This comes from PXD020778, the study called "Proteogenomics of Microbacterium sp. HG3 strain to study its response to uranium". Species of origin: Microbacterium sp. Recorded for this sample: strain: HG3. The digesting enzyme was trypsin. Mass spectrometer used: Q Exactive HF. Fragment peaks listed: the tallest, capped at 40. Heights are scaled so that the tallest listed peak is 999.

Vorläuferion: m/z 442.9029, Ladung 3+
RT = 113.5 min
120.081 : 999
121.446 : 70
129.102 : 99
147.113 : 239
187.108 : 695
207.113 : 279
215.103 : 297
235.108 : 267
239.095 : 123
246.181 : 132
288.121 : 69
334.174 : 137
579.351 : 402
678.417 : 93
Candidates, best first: {"DVFSEAVSFVVK": "highly likely"}
Chemical formula: C62H95N13O19 | Theoretical neutral mass: 1325.6867 Da | Mass error: +0.1 ppm | Share of listed intensity explained: 95% | Bond coverage: 5 of 11 | Observed mass: 1325.687 Da | Residues whose order the peaks leave open: D1-V2, F3-A6, S8-V10
Assigned peaks: 120.081 (immonium F), 129.102 (y(1)-H2O), 147.113 (y(1)), 187.108 (a(2)), 207.113 (internal-FS-CO), 215.103 (b(2)), 235.108 (internal-FS), 246.181 (y(2)), 288.121 (internal-SEA), 334.174 (a(3)), 579.351 (y(5)), 678.417 (y(6))